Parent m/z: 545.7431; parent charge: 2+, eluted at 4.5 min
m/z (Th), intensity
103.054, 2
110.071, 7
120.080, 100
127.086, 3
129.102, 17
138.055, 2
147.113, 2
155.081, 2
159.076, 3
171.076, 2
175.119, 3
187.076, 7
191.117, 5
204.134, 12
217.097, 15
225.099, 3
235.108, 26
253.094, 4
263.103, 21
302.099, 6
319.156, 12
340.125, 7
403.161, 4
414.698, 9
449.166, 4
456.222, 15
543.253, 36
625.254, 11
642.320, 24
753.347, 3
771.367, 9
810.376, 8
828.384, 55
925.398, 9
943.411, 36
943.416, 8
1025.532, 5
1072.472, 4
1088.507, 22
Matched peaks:
  147.113 y1 +K
  204.134 y2 +G
  456.222 y4 +HD
  543.253 y5 +S
  642.320 y6 +V
  771.367 y7 +E
  828.384 y8 +G
  414.698 y8++
  943.411 y9 +D
  263.103 b2 +FD
  449.166 b4 +GE
  129.102 y1-H2O
  753.347 y7-H2O
  810.376 y8-H2O
  925.398 y9-H2O
  235.108 a2
  225.099 int(SH)
  253.094 int(HD)
  302.099 int(DGE)
  340.125 int(SHD)
  110.071 immonium H
  120.080 immonium F
Sequences that fit:
1. FDGEVSHDGK [secure]
Molecular formula: C46H67N13O18; Error: -1.0 ppm; Backbone bonds with an ion: 8 of 9; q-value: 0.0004; Order not fixed by the main ion series: H7-D8

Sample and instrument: Enzyme used for proteolysis: trypsin.